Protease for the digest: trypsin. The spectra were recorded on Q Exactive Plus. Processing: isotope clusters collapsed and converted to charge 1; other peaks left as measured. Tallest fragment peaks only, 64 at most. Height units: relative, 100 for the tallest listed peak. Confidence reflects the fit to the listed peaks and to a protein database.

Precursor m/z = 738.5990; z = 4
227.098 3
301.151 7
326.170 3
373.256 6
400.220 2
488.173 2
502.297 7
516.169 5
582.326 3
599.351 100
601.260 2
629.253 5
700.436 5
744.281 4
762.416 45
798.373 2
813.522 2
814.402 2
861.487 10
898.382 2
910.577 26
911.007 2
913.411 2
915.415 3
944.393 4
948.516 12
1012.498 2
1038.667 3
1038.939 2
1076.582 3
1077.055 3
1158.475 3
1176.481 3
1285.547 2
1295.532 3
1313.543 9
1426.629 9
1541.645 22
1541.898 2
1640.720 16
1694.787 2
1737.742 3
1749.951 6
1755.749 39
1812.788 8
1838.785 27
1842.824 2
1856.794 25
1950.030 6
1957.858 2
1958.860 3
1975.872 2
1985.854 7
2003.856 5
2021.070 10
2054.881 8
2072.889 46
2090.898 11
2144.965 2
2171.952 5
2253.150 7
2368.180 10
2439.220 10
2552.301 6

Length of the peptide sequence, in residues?
Residue count: 25.

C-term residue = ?
R, arginine.

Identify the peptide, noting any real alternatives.
SC(cam)MHLDTVMTHIDVDTFSVYPEVVR
Match confidence: 0.99

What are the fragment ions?
599.351: y5
2072.889: b18-H2O
762.416: y6
1755.749: b15
1838.785: b16-H2O
1856.794: b16
1541.645: b13
1640.720: b14
948.516: y8
2090.898: b18
861.487: y7
1313.543: b11
1426.629: b12
502.297: y4
1985.854: b17-H2O
373.256: y3
2003.856: b17
2171.952: b19-H2O
516.169: b4
629.253: b5
944.393: b8
744.281: b6
1176.481: b10
1158.475: b10-H2O
582.326: y5-NH3
326.170: PEV internal
1737.742: b15-H2O
1295.532: b11-H2O
1285.547: a11
601.260: a5
488.173: a4
1975.872: a17

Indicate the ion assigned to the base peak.
The peak at m/z 599.351 is assigned to y5, which represents the last 5 residues (PEVVR), charge 1+.

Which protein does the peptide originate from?
Arginine deiminase (arcA_2, A0A144J8V4), residues 267 to 291 (shared; other genes: 3).

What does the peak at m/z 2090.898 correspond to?
That peak, m/z 2090.898, is b18: the first 18 residues (SCMHLDTVMTHIDVDTFS), charge 1+.